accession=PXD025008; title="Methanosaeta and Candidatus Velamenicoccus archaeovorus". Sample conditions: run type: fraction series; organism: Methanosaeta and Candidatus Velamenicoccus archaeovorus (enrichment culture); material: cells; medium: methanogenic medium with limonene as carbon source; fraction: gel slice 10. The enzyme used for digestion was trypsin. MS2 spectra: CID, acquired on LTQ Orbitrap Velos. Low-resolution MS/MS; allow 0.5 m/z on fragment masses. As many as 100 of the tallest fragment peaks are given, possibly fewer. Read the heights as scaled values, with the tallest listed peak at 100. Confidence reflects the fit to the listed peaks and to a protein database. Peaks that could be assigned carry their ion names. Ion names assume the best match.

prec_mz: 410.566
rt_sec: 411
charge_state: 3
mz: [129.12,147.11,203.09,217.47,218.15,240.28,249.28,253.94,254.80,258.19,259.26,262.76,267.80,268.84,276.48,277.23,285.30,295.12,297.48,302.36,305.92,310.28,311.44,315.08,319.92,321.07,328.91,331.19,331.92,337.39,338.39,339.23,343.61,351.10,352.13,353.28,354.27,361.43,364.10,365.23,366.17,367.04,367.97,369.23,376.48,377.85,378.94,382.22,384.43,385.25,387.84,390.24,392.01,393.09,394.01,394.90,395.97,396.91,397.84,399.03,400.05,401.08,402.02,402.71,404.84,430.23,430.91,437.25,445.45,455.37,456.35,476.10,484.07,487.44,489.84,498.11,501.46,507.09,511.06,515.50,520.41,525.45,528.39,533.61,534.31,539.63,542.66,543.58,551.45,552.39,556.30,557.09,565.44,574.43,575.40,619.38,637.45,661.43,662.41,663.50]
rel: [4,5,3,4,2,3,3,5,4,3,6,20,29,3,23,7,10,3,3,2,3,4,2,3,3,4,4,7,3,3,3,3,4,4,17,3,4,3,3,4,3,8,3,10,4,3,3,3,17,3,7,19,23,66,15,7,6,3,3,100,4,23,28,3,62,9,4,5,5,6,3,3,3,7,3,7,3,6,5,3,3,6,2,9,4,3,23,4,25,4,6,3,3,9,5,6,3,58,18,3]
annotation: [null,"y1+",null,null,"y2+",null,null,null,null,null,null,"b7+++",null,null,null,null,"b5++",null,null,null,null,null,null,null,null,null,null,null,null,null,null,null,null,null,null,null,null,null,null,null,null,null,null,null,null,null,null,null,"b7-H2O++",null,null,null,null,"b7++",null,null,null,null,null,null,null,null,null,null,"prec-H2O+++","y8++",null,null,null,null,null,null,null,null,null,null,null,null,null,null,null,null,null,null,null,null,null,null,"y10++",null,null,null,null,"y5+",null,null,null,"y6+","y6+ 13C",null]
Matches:
#1 KKNPTSENIAK (99%)
Formula: C52H92N16O18